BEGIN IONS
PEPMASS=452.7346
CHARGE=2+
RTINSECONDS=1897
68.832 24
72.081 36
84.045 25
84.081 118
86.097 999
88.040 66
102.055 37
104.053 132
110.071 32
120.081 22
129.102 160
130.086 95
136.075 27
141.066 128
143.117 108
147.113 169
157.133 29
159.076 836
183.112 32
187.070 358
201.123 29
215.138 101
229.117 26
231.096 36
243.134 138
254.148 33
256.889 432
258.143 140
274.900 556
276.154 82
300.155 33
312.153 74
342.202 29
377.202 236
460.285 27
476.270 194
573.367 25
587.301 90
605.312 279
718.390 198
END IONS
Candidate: DALEVTEK - high, 99%
PTMs: none; Calculated monoisotopic mass: 903.4549 Da; Share of listed intensity explained: 73%; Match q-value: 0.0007; Residues the ladder does not order: D1-A2
Ions assigned:
y1+: 147.113
y2+: 276.154
y3+: 377.202
y4+: 476.270
y5+: 605.312
y6+: 718.390
b2+: 187.070
b3+: 300.155
y1-H2O+: 129.102
y1-NH3+: 130.086
y2-H2O+: 258.143
y5-H2O+: 587.301
a1+: 88.040
a2+: 159.076
int. VT-H2O: 183.112
int. VT: 201.123
int. LE-CO: 215.138
int. EV: 229.117
int. TE: 231.096
int. LE: 243.134
int. LEV: 342.202
V immonium: 72.081
E-H2O immonium: 84.045
K-NH3 immonium: 84.081
L/I immonium: 86.097
E immonium: 102.055

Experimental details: Organism(s): Xenopus laevis. The study asks which phosphatase dephosphorylates Arpp19 at serine 109 to release Xenopus oocytes from prophase arrest in response to progesterone, and identifies PP2A-B55δ. Proteomic analysis by LC-MS/MS was used in support of this work. Digestion protease: trypsin. Measurements were performed with Q Exactive Plus as the instrument.